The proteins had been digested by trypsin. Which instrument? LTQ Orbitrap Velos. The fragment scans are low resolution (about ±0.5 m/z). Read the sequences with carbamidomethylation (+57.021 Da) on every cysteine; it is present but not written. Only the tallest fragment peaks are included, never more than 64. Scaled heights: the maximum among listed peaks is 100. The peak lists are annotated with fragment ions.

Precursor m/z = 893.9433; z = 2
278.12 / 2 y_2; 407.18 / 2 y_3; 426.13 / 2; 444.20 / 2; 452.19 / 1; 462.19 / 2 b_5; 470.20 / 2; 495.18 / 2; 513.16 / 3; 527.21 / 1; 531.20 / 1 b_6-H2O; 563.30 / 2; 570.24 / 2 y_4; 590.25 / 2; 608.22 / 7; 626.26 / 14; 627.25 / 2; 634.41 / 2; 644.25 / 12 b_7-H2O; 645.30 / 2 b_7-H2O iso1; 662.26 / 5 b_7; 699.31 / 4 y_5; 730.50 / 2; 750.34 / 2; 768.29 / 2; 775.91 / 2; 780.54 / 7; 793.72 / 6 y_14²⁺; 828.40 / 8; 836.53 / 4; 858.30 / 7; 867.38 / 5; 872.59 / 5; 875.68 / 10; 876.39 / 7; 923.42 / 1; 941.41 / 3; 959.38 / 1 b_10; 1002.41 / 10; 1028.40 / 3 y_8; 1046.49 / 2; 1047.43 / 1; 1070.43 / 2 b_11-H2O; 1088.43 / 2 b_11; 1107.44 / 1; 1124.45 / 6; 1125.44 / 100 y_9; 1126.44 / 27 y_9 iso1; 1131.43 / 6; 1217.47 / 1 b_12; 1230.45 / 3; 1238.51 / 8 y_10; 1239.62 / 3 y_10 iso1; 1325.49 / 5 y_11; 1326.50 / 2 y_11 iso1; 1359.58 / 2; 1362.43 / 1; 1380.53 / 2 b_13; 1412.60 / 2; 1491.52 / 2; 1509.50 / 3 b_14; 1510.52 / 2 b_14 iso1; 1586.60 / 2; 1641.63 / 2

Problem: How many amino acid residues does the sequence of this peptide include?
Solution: It has 16 residues.

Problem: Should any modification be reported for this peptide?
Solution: Yes. The peptide carries the following: a heavy SILAC label on R16.

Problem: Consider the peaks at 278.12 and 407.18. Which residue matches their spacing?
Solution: Gap: 129.06 | Match: glutamate (E) | Residue mass: 129.04

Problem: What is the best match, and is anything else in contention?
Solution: TVSSSSLPSLEEYEPR(+6.02) 0.99

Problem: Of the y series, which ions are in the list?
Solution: y2, y3, y4, y5, y8, y9, y10, y11 and y14.